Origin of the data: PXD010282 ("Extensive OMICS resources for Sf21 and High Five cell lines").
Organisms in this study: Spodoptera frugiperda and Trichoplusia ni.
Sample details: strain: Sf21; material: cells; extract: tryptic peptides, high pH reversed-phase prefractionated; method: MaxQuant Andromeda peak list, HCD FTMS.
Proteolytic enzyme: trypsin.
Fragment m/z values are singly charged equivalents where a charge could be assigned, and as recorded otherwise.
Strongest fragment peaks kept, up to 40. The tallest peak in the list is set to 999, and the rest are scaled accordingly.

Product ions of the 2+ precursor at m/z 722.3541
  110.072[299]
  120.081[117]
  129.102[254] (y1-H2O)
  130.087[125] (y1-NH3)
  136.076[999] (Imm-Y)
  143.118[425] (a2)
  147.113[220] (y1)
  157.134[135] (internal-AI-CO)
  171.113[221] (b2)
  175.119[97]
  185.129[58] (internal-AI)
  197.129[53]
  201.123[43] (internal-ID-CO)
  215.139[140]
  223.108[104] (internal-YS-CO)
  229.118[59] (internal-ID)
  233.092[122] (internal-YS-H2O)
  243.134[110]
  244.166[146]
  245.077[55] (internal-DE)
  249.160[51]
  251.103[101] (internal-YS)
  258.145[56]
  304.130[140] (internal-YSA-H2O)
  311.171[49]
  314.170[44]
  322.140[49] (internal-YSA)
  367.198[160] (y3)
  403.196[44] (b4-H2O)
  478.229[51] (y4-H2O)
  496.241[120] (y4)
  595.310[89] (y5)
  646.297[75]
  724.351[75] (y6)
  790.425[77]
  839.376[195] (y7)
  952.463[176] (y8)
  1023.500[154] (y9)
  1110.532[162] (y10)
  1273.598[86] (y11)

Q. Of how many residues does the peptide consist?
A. Number of residues: 13.

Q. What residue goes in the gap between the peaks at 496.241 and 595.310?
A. The gap equals 99.069 and corresponds to valine (V), which has a residue mass of 99.068.

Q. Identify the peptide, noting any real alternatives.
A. AVYSAIDEVEGYK
P(correct): 99%
Alternatives: none in contention

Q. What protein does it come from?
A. SFRICE_008719 (SFRICE_008719, A0A2H1VZ89, Spodoptera frugiperda), residues 693 to 705; number of other genes with the same peptide: 1.

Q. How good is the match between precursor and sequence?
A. The deviation from the calculated m/z of 722.3537 is +0.5 ppm.

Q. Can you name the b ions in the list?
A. b2.